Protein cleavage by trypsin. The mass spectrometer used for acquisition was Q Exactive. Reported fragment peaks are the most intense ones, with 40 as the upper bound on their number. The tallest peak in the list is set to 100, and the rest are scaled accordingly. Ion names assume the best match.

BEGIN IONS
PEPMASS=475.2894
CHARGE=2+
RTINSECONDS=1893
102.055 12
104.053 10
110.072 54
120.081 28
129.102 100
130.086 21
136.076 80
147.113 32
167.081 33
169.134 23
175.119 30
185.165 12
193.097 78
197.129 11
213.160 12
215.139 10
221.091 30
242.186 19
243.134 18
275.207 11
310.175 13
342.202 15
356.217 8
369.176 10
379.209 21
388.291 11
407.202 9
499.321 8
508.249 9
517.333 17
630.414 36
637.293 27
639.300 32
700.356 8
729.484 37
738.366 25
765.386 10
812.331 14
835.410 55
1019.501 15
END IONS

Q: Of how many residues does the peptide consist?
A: Length: 8 residues.

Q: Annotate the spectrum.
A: y1 +K 147.113, y2 +K 275.207, y3 +L 388.291, y4 +E 517.333, y5 +I 630.414, y6 +V 729.484, b2 +GY 221.091, y1-18 129.102, y1-17 130.086, y4-18 499.321, a2 193.097, int VIE 342.202, int IEL 356.217, E immonium 102.055, Y immonium 136.076

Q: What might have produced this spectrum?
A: GYVIELKK (prob. 99%)

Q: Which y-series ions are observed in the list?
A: y1, y2, y3, y4, y5 and y6.

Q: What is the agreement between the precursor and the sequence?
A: m/z (calc) = 475.2895; error = -0.2 ppm.

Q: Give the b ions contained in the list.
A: b2.

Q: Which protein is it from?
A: Titin (Ttn, A2ASS6), residues 26825 to 26832.